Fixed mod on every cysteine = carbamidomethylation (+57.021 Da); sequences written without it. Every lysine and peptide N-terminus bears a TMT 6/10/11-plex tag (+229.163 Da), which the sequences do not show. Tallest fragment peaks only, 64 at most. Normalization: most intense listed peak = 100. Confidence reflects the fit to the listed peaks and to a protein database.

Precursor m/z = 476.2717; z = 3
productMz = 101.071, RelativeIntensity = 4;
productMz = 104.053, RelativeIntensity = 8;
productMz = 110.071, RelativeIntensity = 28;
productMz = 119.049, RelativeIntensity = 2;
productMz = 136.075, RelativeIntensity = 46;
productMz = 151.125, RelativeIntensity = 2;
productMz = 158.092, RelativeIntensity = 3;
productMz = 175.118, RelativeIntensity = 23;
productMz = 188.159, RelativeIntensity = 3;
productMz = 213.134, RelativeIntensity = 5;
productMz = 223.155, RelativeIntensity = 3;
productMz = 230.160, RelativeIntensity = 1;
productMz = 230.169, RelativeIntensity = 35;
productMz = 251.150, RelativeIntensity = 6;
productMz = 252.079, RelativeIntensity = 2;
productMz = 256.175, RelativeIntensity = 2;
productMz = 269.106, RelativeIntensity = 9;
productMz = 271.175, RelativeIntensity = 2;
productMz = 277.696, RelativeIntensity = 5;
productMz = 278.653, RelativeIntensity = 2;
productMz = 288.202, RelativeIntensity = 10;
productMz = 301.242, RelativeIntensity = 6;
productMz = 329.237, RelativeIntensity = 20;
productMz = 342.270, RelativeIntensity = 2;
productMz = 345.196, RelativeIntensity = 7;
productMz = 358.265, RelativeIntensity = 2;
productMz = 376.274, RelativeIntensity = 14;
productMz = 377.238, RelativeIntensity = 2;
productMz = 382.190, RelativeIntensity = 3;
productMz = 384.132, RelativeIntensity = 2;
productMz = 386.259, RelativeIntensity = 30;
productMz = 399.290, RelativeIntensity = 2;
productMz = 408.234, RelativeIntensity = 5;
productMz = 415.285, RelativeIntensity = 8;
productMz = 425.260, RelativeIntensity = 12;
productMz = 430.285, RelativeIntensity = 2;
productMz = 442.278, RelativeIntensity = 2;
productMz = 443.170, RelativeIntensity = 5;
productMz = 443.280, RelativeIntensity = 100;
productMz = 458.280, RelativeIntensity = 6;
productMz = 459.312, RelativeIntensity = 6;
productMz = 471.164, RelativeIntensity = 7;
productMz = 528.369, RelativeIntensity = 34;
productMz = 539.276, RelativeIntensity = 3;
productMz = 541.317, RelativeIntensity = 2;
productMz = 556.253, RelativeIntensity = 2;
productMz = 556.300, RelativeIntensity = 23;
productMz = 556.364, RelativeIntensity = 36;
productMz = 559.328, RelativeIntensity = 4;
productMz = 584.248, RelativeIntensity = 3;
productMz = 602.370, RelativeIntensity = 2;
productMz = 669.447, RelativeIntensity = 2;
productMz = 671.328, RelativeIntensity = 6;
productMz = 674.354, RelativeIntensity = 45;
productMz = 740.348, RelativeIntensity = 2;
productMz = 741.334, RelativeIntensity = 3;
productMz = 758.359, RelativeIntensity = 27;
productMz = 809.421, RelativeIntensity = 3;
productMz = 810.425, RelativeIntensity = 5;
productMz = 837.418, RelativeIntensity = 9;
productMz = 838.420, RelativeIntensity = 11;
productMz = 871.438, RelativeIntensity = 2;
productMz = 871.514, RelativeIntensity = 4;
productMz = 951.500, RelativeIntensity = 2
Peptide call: VNILSDMHLR (prob. 99%)
Intensity explained: 65%
Cleavages seen: 9 of 9
From protein: RNA-binding protein FXR1 (FXR1, P51114)
Species: Homo sapiens
Observed mass: 1425.793 Da
Order taken from the database: none
Fragment ions:
| m/z | ion |
|---|---|
| 104.05 | imm(M) |
| 110.07 | imm(H) |
| 158.09 | y1-NH3 |
| 175.12 | y1 |
| 213.13 | y3++ |
| 223.16 | int(HL-CO) |
| 230.17 | whole tag |
| 251.15 | int(HL) |
| 269.11 | int(MH) |
| 271.18 | y2-NH3 |
| 278.65 | y4++ |
| 288.20 | y2 |
| 301.24 | a1 |
| 329.24 | b1 |
| 382.19 | int(MHL) |
| 384.13 | int(DMH) |
| 408.23 | y3-NH3 |
| 415.29 | a2 |
| 425.26 | y3 |
| 443.28 | b2 |
| 471.16 | int(SDMH) |
| 528.37 | a3 |
| 539.28 | y4-NH3 |
| 556.30 | y4 |
| 556.36 | b3 |
| 669.45 | b4 |
| 671.33 | y5 |
| 740.35 | y6-H2O |
| 741.33 | y6-NH3 |
| 758.36 | y6 |
| 871.44 | y7 |
| 871.51 | b6 |

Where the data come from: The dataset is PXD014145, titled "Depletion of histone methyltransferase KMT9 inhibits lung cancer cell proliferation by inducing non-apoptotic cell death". Sampled organism(s): Homo sapiens. Sample details: strain: A549; material: cells; time: 3 days after transfection; medium: DMEM with 10% fetal calf serum; mixed conditions: siControl and siKMT9alpha knock-down, 4 replicates each. The sample was digested using trypsin. Instrument = Q Exactive; fragmentation = HCD.